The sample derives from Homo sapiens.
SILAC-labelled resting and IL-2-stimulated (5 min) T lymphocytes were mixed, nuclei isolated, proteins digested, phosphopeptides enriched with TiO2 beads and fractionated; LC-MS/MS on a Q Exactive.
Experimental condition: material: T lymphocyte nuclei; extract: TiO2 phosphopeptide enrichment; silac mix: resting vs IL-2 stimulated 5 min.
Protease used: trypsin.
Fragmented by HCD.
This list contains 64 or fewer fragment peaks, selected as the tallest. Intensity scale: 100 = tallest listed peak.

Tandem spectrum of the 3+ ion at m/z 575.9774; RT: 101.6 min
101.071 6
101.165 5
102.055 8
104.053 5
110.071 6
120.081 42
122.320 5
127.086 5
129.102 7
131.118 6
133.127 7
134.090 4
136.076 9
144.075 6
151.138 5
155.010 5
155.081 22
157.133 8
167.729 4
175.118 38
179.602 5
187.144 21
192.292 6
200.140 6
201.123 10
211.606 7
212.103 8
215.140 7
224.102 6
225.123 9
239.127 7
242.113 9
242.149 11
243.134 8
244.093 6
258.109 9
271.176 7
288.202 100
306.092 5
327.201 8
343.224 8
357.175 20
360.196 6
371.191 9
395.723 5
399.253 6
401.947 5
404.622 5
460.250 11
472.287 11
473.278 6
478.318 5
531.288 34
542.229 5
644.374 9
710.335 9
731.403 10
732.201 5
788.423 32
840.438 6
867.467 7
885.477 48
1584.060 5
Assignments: 101.071 imm Q, 102.055 imm E, 127.086 int. PG-CO, 155.081 int. PG, 175.118 y1, 201.123 int. SL, 215.140 int. EL-CO, 224.102 int. PGS-H2O, 225.123 b2-NH3, 242.113 int. PGS, 242.149 b2, 243.134 int. EL, 244.093 int. EN, 258.109 int. QE, 271.176 y2-NH3, 288.202 y2, 357.175 int. LEN, 371.191 b3, 460.250 y4, 531.288 y5, 644.374 y6, 710.335 b6-NH3, 731.403 y7, 788.423 y8, 840.438 b7, 867.467 y9-H2O, 885.477 y9
Best hit: IQELENLPGSLAGDLR via the M+1 peak
Estimated probability: 90%
Mods: none | Calculated monoisotopic mass: 1723.9105 Da | Backbone bonds with an ion: 10 of 15 | From protein: SWI/SNF-related matrix-associated actin-dependent regulator of chromatin subfamily A member 4 (SMARCA4, P51532) | Measured neutral mass: 1724.910 Da (M+1 peak)